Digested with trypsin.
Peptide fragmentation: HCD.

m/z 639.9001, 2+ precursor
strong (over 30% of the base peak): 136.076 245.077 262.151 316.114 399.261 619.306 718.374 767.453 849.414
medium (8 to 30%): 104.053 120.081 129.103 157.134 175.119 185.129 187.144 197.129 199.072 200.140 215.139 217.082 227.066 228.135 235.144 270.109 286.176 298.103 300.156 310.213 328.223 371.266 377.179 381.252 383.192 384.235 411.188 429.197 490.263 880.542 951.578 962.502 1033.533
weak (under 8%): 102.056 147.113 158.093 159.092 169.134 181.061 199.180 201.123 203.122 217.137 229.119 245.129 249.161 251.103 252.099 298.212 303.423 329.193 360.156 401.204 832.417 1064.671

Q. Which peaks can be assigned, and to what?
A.
y1: 175.119
y3: 329.193
y7: 767.453
y7^2+: 384.235
y8: 880.542
y9: 951.578
y10: 1064.671
b2: 215.139
b3: 328.223
b4: 399.261
y1-NH3: 158.093
b2-H2O: 197.129
b3-H2O: 310.213
b4-H2O: 381.252
a2: 187.144
a4: 371.266
TLA internal: 286.176
LAI internal: 298.212

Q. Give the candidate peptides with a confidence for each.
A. ITLAIPVNKPGR, probability 99%
Likely co-fragmented peptide: EDALMVELDSR (2+), giving b2 245.077, y2 262.151, b3 316.114, y3 377.179, b4 429.197, y4 490.263, y5 619.306, y6 718.374, y7 849.414, y8 962.502, y9 1033.533